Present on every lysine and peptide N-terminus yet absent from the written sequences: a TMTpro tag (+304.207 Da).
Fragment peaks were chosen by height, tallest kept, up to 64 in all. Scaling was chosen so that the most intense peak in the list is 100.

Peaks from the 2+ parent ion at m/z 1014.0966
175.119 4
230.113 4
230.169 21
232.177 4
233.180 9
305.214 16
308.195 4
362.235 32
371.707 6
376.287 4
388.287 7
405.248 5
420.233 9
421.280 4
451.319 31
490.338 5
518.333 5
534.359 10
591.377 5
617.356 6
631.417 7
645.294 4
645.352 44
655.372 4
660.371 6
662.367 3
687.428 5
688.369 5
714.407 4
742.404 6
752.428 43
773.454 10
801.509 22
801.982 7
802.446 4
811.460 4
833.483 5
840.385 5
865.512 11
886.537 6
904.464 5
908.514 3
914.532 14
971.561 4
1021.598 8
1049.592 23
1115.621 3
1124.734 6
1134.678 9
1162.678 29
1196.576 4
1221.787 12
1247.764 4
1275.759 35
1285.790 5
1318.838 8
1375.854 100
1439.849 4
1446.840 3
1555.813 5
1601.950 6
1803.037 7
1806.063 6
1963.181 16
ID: GP[Oxidation]P[Oxidation]GPPPLILPGM[Oxidation]K - 75% or GP[Oxidation]P[Oxidation]GPPPLILP[Oxidation]GMK - 15%
The site of the modification is ambiguous.
Protein match: Collagen alpha-2(IV) chain (Col4a2, P08122)
Taxon: Mus musculus
Measured neutral mass: 2026.179 Da
Fragment ions under the best match:
| m/z | ion |
|---|---|
| 305.214 | whole tag |
| 308.195 | int PPL |
| 362.235 | b1 |
| 405.248 | int PPPL |
| 421.280 | int PPLI |
| 451.319 | y1 |
| 518.333 | int PPPLI |
| 534.359 | y2-64 |
| 591.377 | y3-64 |
| 617.356 | a4 |
| 631.417 | int PPPLIL |
| 645.352 | b4 |
| 655.372 | y3 |
| 714.407 | a5 |
| 742.404 | b5 |
| 752.428 | y4 |
| 801.509 | y5-64 |
| 833.483 | y13^2+ |
| 865.512 | y5 |
| 1021.598 | a8 |
| 1049.592 | b8 |
| 1124.734 | y8-64 |
| 1134.678 | a9 |
| 1162.678 | b9 |
| 1221.787 | y9-64 |
| 1247.764 | a10 |
| 1275.759 | b10 |
| 1285.790 | y9 |
| 1318.838 | y10-64 |
| 1375.854 | y11-64 |
| 1439.849 | y11 |
| 1601.950 | y13-64 |

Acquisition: The sample was sourced from Mus musculus. Peptides were generated by digestion with trypsin. Which instrument? Orbitrap Fusion Lumos.